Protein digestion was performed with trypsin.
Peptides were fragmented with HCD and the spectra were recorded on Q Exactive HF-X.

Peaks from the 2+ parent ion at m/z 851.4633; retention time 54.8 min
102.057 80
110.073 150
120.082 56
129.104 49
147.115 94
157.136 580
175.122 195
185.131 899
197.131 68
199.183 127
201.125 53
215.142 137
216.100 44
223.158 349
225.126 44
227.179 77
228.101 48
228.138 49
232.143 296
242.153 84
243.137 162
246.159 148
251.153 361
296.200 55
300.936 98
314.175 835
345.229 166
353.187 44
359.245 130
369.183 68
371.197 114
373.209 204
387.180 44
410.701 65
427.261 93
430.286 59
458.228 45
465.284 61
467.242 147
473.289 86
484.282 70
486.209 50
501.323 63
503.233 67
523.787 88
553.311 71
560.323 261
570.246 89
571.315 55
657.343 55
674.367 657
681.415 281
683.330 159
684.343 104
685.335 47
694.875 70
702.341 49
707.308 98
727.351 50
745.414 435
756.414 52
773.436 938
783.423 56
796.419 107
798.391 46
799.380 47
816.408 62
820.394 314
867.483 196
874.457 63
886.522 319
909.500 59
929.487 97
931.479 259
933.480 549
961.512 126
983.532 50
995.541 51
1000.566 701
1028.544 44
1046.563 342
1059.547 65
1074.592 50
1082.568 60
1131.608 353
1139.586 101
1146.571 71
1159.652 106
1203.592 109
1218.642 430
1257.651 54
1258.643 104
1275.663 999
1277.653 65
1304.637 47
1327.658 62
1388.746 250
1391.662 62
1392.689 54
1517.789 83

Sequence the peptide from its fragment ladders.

The precursor at m/z 851.4633 with charge 2+ has a neutral mass of 1700.912 Da.

y series, C-terminal end first, starting from the mass of water plus a proton (19.018):
y1 175.122: +156.104 = R
y2 232.143: +57.021 = G
y3 345.229: +113.086 = L/I
y4 473.289: +128.060 = Q
y5 560.323: +87.034 = S
y6 674.367: +114.044 = N
y7 773.436: +99.069 = V
y8 886.522: +113.086 = L/I
y9 1000.566: +114.044 = N
y10 1131.608: +131.042 = M
y11 1218.642: +87.034 = S
y12 1275.663: +57.021 = G
y13 1388.746: +113.083 = L/I
y14 1517.789: +129.043 = E
End of the y ladder to MH+: 184.13 = a gap, perhaps A + L/I

b ions, from the N-terminus, starting at a proton (1.007):
b2 185.131: +184.124 = a gap, perhaps A + L/I
b3 314.175: +129.044 = E
b4 427.261: +113.086 = L/I
b5 484.282: +57.021 = G
b6 571.315: +87.033 = S
b8 816.408: +245.093 = a gap, perhaps M + N
b9 929.487: +113.079 = L/I

Sequence with mass gaps: [gap 184.124]ELGSMNLVNSQLGR. L is written for L/I.

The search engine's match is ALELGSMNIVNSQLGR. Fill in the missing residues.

184.124: AL, 184.121 by calculation
The whole peptide comes to 1700.888 Da, against 1700.912 measured.

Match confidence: secure
Marked peaks:
imm. E: 102.057
a2: 157.136
y1: 175.122
b2: 185.131
internal LE-CO: 215.142
internal SQ: 216.100
internal LE-H2O: 225.126
internal NI: 228.138
y2: 232.143
internal QL: 242.153
internal LE: 243.137
b3: 314.175
y3: 345.229
b4: 427.261
y4: 473.289
b5: 484.282
y5: 560.323
b6: 571.315
y6-NH3: 657.343
y6: 674.367
b7-H2O: 684.343
y13²⁺: 694.875
y7-NH3: 756.414
y7: 773.436
b8-H2O: 798.391
b8-NH3: 799.380
b8: 816.408
y8: 886.522
b9: 929.487
y9-NH3: 983.532
y9: 1000.566
y10: 1131.608
y11: 1218.642
y12-H2O: 1257.651
y12-NH3: 1258.643
y12: 1275.663
y13: 1388.746
y14: 1517.789
Probably co-isolated: HIPDDELLILSTGSQGEPM[Oxidation]AALAR, charge 3, m/z 850.78; its peaks: y2 246.159, b2 251.153, y3 359.245, y4 430.286, y5 501.323, b6 707.308, y7 745.414, b7 820.394, y8 874.457, y9 931.479, b8 933.480, b9 1046.563, y11 1146.571, b10 1159.652, y12 1203.592, y13 1304.637